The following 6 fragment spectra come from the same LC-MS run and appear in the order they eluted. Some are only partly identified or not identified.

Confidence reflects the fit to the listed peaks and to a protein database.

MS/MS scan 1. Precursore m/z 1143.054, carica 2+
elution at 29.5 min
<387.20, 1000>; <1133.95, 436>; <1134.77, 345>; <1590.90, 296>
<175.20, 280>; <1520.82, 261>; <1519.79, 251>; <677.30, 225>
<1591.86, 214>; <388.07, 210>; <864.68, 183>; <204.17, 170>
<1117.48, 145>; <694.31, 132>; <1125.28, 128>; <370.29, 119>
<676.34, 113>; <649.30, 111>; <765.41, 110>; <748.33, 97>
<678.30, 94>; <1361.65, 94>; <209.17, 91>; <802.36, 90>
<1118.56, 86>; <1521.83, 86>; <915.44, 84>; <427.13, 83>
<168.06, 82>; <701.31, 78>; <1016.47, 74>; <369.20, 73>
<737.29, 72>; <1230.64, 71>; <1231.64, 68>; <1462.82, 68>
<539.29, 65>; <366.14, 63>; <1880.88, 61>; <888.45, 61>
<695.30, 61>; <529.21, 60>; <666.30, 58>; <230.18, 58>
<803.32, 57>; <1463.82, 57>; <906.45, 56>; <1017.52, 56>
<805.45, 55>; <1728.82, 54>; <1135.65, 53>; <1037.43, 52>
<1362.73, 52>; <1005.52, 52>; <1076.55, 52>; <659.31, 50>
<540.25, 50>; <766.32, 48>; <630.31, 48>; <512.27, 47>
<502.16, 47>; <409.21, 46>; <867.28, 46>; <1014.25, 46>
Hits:
- QEEGLHAGTMLTTLTAQDPDR at M+1 99%
Calculated monoisotopic mass: 2283.0801 Da
Protein's organism: Mus musculus
Peak identities: 175.20 = y1; 230.18 = a2; 370.29 = y3-NH3 or b3-NH3; 387.20 = y3 or b3; 427.13 = b4-NH3; 502.16 = y4; 529.21 = a5; 539.29 = b5-H2O; 630.31 = y5; 666.30 = a6; 676.34 = b6-H2O; 677.30 = b6-NH3; 678.30 = b6-NH3 M+1; 694.31 = b6; 695.30 = b6 M+1; 701.31 = y6; 737.29 = a7; 748.33 = b7-NH3; 765.41 = b7; 766.32 = b7 M+1; 802.36 = y7; 803.32 = y7 M+1; 805.45 = b8-NH3; 864.68 = y16++; 906.45 = b9-NH3; 915.44 = y8; 1014.25 = y19++; 1016.47 = y9; 1017.52 = y9 M+1; 1037.43 = b10-NH3; 1117.48 = y10; 1118.56 = y10 M+1; 1133.95 = precursor-H2O++; 1230.64 = y11; 1231.64 = y11 M+1; 1361.65 = y12; 1362.73 = y12 M+1; 1462.82 = y13; 1463.82 = y13 M+1; 1519.79 = y14; 1520.82 = y14 M+1; 1590.90 = y15; 1591.86 = y15 M+1

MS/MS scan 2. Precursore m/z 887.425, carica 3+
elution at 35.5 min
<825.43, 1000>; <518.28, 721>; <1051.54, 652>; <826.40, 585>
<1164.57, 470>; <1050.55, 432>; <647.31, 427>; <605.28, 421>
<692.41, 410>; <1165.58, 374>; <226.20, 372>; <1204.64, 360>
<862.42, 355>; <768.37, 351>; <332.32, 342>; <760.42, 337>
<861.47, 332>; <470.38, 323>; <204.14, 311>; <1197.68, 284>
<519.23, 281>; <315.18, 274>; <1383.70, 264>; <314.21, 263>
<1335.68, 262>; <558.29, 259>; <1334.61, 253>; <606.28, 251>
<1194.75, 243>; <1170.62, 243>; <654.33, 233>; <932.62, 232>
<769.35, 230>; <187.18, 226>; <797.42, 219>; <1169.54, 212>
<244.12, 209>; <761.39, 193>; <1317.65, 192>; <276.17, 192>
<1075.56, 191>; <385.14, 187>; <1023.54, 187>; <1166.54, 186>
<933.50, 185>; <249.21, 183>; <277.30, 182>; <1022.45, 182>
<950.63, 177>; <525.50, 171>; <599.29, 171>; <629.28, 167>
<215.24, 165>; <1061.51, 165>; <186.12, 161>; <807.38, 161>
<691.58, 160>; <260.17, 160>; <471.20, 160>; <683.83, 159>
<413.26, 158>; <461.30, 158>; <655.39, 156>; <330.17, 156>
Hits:
- LRGYDYGPQFQGICEATLEGEQGK at M+1 98%
Calculated monoisotopic mass: 2658.2384 Da
Protein's organism: Mus musculus
Peak identities: 186.12 = y2-H2O; 187.18 = y2-NH3; 204.14 = y2; 314.21 = y3-H2O; 315.18 = y3-NH3; 332.32 = y3; 413.26 = b7++; 461.30 = y4; 518.28 = y5; 519.23 = y5 M+1; 599.29 = b10++; 605.28 = b5; 629.28 = y6-H2O; 647.31 = y6; 760.42 = y7; 761.39 = y7 M+1; 768.37 = b6; 807.38 = b7-H2O; 825.43 = b7; 826.40 = b7 M+1; 861.47 = y8; 932.62 = y9; 950.63 = b17++; 1050.55 = b9; 1061.51 = y10; 1164.57 = y11; 1165.58 = y11 M+1; 1197.68 = b10; 1317.65 = y13-NH3; 1334.61 = y13; 1335.68 = y13 M+1

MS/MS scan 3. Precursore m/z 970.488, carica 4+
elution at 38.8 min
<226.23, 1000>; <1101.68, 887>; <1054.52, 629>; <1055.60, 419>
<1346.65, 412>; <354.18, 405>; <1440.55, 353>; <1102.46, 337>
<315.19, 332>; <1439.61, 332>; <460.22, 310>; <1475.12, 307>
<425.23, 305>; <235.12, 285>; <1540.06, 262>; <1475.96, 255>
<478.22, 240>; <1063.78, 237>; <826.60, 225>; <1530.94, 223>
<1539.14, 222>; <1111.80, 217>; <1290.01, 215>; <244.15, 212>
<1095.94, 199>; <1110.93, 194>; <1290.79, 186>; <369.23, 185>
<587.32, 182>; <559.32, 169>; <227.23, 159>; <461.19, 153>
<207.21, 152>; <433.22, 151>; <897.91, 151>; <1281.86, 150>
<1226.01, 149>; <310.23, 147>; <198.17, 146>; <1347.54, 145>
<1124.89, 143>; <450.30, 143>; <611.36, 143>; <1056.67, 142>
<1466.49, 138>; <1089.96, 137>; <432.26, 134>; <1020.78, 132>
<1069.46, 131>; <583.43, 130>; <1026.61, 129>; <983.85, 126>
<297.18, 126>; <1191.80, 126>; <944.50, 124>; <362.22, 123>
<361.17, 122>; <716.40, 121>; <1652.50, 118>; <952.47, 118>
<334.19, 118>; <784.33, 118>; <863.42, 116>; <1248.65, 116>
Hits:
- GSVAYVPQQAWIQN(+0.98)DSLRENILFGHPLQENYYK 45%
- GSVAYVPQQAWIQNDSLREN(+0.98)ILFGHPLQENYYK 30%
- GSVAYVPQQAWIQNDSLRENILFGHPLQENYYK at M+1 10%
- GSVAYVPQQAWIQ(+0.98)NDSLRENILFGHPLQENYYK 5%
Protein's organism: Mus musculus
Peak identities, assuming the first: 226.23 = b3-H2O; 244.15 = b3; 297.18 = b4-H2O; 310.23 = y2; 315.19 = b4; 450.30 = a5; 460.22 = b5-H2O; 478.22 = b5; 559.32 = b6-H2O; 587.32 = y4; 716.40 = y5; 784.33 = b8-H2O; 1026.61 = y25+++; 1054.52 = y8; 1055.60 = y8 M+1; 1069.46 = y26+++; 1101.68 = y27+++; 1110.93 = y18++; 1191.80 = y9; 1226.01 = y20++; 1248.65 = y10; 1290.01 = y21++; 1346.65 = y22++; 1439.61 = y23++; 1475.12 = y24++; 1539.14 = y25++

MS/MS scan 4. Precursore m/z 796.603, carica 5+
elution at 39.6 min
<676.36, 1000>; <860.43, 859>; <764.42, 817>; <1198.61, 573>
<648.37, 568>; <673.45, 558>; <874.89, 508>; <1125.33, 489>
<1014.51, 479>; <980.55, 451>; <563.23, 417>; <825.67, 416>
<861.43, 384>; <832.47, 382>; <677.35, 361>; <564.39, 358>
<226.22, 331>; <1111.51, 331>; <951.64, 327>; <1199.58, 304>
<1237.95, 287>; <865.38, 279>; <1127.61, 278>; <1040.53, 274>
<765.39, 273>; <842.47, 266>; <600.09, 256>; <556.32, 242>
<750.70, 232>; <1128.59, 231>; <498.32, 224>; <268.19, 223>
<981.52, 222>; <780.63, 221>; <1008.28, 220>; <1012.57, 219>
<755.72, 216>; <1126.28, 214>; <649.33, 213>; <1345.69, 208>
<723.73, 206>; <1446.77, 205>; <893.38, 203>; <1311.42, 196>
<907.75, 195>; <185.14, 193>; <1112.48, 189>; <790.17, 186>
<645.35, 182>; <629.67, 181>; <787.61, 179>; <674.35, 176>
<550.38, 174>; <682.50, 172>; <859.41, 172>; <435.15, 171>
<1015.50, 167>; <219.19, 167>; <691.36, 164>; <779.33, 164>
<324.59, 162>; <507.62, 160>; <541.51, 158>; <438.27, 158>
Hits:
- YRDQIPSPGLMVFPKPQTALEYTFSMSEPQTYKK at M+1 98%
Calculated monoisotopic mass: 3976.9743 Da
Protein's organism: Mus musculus
Peak identities: 435.15 = b3; 438.27 = y3; 556.32 = y9++; 563.23 = b4; 600.09 = y10++; 648.37 = a5; 673.45 = y11++; 676.36 = b5; 677.35 = b5 M+1; 750.70 = y19+++; 764.42 = y6; 765.39 = y6 M+1; 825.67 = y21+++; 832.47 = a7; 842.47 = b7-H2O; 860.43 = b7; 861.43 = b7 M+1; 865.38 = b15++; 874.89 = y22+++; 893.38 = y7; 907.75 = y23+++; 980.55 = y8; 981.52 = y8 M+1; 1012.57 = y17++; 1014.51 = b9; 1015.50 = b9 M+1; 1040.53 = y27+++; 1111.51 = y9; 1112.48 = y9 M+1; 1125.33 = y19++; 1127.61 = b10; 1128.59 = b10 M+1; 1198.61 = y10; 1199.58 = y10 M+1; 1237.95 = y21++; 1311.42 = y22++; 1345.69 = y11; 1446.77 = y12

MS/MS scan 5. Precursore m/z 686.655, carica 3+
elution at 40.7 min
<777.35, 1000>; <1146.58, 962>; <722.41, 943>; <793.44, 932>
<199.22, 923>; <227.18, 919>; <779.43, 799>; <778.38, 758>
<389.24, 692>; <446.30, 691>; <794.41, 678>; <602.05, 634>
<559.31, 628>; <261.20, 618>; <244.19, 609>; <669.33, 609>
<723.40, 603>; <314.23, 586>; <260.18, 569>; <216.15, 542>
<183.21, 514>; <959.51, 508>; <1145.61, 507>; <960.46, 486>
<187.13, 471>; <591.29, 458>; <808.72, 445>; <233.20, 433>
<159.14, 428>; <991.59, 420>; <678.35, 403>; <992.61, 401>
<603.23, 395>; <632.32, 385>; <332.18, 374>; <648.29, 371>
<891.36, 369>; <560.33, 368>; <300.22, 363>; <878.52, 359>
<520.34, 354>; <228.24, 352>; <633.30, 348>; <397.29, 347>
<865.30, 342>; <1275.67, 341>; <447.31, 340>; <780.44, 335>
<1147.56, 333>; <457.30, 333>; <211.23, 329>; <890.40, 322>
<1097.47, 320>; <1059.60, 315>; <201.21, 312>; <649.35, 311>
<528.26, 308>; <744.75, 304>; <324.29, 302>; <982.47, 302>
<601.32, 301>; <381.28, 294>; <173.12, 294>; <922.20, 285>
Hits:
- M(+15.99)IQMAGEIADGMAYLNANK at M+1 50%
- M(+15.99)IQMAGEIADGMAYLN(+0.98)ANK 35%
- MIQM(+15.99)AGEIADGMAYLNANK at M+1 10%
Protein's organism: Mus musculus
Peak identities, assuming the first: 233.20 = a2; 261.20 = y2 or b2; 314.23 = y3-H2O; 332.18 = y3; 389.24 = b3; 446.30 = y4; 520.34 = b4; 559.31 = y5; 591.29 = b5; 648.29 = b6; 722.41 = y6; 777.35 = b7; 793.44 = y7; 890.40 = b8

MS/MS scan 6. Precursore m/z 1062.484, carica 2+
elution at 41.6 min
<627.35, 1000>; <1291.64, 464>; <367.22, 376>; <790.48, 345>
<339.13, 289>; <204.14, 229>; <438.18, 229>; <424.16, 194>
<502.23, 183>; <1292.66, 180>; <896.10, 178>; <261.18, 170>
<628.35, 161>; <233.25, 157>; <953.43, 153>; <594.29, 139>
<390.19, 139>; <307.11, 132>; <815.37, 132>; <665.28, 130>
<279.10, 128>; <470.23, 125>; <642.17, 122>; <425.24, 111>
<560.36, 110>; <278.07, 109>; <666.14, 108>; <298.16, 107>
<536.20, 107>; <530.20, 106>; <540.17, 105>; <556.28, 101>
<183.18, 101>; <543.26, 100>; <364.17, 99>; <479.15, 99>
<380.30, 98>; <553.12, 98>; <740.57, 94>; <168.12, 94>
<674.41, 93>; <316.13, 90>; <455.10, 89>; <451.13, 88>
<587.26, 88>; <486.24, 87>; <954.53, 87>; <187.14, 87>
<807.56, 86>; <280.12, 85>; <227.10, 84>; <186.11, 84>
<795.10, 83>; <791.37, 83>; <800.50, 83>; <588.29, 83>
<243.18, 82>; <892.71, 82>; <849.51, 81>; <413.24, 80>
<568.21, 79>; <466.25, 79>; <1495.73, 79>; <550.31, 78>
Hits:
- GMGGYYGFPLQYYPYYGK 99%
Calculated monoisotopic mass: 2122.9499 Da
Protein's organism: Mus musculus
Peak identities: 186.11 = y2-H2O; 187.14 = y2-NH3; 204.14 = y2; 367.22 = y3; 438.18 = a5; 466.25 = b5; 530.20 = y4; 627.35 = y5; 628.35 = y5 M+1; 790.48 = y6; 791.37 = y6 M+1; 815.37 = b8-H2O; 953.43 = y7; 954.53 = y7 M+1; 1291.64 = y10; 1292.66 = y10 M+1; 1495.73 = y12

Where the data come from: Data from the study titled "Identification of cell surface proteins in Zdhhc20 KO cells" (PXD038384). The sample was sourced from Mus musculus. Sample details: material: pancreatic cancer cells; genotype: wild type (parental); extract: cell surface biotinylation enrichment. Proteolysis: trypsin. MS instrument: Orbitrap Fusion Lumos | fragmentation: HCD. The fragment scans are low resolution (about ±0.5 m/z).